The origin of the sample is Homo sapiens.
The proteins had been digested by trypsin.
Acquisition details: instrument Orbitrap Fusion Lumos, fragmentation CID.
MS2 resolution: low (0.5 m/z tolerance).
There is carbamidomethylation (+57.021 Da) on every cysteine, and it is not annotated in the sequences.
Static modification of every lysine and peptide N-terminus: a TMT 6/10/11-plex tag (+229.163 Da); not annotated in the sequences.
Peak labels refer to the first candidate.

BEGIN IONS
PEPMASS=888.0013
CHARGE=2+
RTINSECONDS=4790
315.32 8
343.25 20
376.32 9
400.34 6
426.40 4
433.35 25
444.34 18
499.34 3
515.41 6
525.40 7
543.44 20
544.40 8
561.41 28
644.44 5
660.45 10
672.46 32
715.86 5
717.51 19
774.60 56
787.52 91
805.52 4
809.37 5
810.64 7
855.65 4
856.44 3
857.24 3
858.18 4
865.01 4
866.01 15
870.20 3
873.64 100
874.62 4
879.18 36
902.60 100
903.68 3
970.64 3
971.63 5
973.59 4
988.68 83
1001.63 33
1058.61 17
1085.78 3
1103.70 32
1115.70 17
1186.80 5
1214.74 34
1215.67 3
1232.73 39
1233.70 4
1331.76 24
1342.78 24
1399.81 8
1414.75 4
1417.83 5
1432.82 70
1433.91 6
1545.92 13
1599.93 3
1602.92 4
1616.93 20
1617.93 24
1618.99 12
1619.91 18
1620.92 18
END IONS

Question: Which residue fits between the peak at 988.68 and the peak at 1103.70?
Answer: Taking the difference yields 115.02, in agreement with aspartate (D), residue mass 115.03.

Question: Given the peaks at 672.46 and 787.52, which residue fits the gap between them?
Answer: The gap comes to 115.06. The residue that fits is aspartate (D), residue mass 115.03.

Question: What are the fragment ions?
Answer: 376.32 = y1; 433.35 = y2; 561.41 = y3; 660.45 = y4; 717.51 = y5; 774.60 = y6; 873.64 = y7; 988.68 = y8; 1103.70 = y9; 1232.73 = y10; 1331.76 = y11; 1432.82 = y12; 343.25 = b1; 444.34 = b2; 543.44 = b3; 672.46 = b4; 787.52 = b5; 902.60 = b6; 1001.63 = b7; 1058.61 = b8; 1115.70 = b9; 1214.74 = b10; 1342.78 = b11; 1399.81 = b12; 855.65 = y7-H2O; 970.64 = y8-H2O; 971.63 = y8-NH3; 1085.78 = y9-H2O; 1414.75 = y12-H2O; 426.40 = b2-H2O; 525.40 = b3-H2O; 315.32 = a1; 515.41 = a3; 644.44 = a4; 973.59 = a7; 1186.80 = a10; 879.18 = precursor-H2O(2+); 903.68 = b6 M+1; 1233.70 = y10 M+1; 1433.91 = y12 M+1

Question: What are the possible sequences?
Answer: ITVEDDVGGVQGK (confidence 99%)

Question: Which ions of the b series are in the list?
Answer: b1, b2, b3, b4, b5, b6, b7, b8, b9, b10, b11 and b12.

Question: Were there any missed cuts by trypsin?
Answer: Missed sites: 0.

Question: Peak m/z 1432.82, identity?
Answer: Identity of m/z 1432.82: y12 - the last 12 residues (TVEDDVGGVQGK), charge 1+.